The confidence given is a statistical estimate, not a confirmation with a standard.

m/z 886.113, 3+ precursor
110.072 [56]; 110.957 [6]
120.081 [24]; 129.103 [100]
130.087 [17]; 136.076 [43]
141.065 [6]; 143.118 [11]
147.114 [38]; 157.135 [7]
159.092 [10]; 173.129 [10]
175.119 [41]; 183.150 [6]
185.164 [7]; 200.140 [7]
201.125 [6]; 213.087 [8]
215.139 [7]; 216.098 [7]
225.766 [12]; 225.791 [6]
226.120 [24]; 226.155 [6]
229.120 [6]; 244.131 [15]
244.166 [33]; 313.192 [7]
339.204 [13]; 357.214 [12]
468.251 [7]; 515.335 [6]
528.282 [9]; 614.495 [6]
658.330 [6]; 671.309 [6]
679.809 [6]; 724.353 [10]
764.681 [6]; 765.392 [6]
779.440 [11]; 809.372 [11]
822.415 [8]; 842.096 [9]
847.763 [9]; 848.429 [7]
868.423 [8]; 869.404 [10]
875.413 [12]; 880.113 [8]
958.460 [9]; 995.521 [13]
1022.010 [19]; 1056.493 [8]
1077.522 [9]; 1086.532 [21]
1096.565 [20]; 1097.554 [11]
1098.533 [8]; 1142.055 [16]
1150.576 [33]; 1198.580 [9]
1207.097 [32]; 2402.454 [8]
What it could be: {"DKLQEQGFREESITSETYLNLR": "90%"}
Modified residues: none; Elemental formula: C114H182N32O41; Explained intensity: 45%; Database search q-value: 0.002; Precursor neutral mass: 2655.317 Da
Peak assignments: imm(F) (120.081), imm(Y) (136.076), int. SI-CO (173.129), y1 (175.119), int. SI (201.125), int. IT (215.139), b2-H2O (226.120), b2 (244.131), b3-H2O (339.204), b3 (357.214), b4-NH3 (468.251), y4 (515.335), b12^2 (724.353), y6 (779.440), b14-H2O^2 (822.415), precursor-H2O^3 (880.113), y8 (995.521), y17^2 (1022.010), y18-H2O^2 (1077.522), y18^2 (1086.532), y9 (1096.565), y19-NH3^2 (1142.055), y19^2 (1150.576), y20-NH3^2 (1198.580), y20^2 (1207.097)

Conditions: The protease used was trypsin. Acquired with HCD fragmentation.